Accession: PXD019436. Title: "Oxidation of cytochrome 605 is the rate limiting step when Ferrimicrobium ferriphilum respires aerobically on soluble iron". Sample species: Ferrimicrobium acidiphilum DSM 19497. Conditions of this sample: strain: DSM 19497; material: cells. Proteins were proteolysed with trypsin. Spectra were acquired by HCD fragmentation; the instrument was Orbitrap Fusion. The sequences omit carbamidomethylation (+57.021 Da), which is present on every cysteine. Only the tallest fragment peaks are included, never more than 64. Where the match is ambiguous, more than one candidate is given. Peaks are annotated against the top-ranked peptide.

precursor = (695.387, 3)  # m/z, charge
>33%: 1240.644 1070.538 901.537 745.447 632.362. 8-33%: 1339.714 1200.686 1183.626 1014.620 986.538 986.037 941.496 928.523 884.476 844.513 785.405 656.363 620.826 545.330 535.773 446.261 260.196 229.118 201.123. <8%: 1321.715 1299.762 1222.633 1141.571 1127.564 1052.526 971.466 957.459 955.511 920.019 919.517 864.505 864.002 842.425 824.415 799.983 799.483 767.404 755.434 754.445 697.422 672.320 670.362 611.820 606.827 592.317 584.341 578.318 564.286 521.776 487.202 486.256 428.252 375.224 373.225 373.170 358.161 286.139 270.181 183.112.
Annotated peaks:
y2 260.196
y3 375.224
y4 446.261
y5 545.330
y6 632.362
y7 745.447
y7++ 373.225
y8 844.513
y9 901.537
y10 1014.620
y12 1200.686
y13 1299.762
y16++ 799.483
y17++ 864.002
y18++ 928.523
y19++ 986.037
b2 229.118
b3 358.161
b4 487.202
b6 672.320
b7 785.405
b8 884.476
b9 941.496
b10 1070.538
b10++ 535.773
b11 1183.626
b11++ 592.317
b12 1240.644
b12++ 620.826
b13 1339.714
b13++ 670.362
y4-H2O 428.252
y18-H2O++ 919.517
y18-NH3++ 920.019
b10-H2O 1052.526
b12-H2O 1222.633
b12-H2O++ 611.820
a2 201.123
internal LVG 270.181
internal VGE 286.139
internal SVAD 373.170
y16++ isotope 799.983
y17++ isotope 864.505
y19++ isotope 986.538
Ranked matches: {"LDEEGKLVGELGVLSVADIK": "high"}
Modified residues: none; Molecular formula: C92H158N22O32; Calculated monoisotopic mass: 2083.1413 Da; Share of listed intensity explained: 88%; Backbone bonds with an ion: 17 of 19; Source protein: 2-oxoisovalerate dehydrogenase subunit alpha (bkdA, A0A0D8FVA3); Residues: 14-33; Species: Ferrimicrobium acidiphilum; Measured neutral mass: 2083.139 Da